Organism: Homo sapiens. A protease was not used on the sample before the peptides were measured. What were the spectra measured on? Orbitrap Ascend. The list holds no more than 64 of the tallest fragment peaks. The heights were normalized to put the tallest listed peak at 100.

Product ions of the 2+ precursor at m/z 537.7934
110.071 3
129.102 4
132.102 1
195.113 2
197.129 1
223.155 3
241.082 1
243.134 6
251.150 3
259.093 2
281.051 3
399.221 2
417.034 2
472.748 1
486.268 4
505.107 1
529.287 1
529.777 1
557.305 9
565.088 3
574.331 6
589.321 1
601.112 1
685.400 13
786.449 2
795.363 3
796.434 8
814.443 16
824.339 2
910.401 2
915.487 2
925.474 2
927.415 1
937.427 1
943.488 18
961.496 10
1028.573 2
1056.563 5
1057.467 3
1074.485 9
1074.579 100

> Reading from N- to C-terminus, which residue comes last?
The residue is leucine or isoleucine (L/I).

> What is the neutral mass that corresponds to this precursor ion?
1073.572 Da = 2 × (m/z − 1.00728).

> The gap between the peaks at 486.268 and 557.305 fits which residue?
Spacing 71.037 -> alanine (A), residue mass 71.037.

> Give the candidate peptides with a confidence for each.
RISEAKEEL
Confidence: fairly confident
Next best: -

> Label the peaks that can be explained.
132.102 y1, 589.321 y5, 486.268 b4, 557.305 b5, 685.400 b6, 814.443 b7, 943.488 b8, 243.134 y2-H2O, 796.434 b7-H2O, 925.474 b8-H2O, 786.449 a7, 915.487 a8, 1074.579 precursor

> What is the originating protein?
M-phase phosphoprotein 8 (MPHOSPH8, Q99549), residues 202 to 210.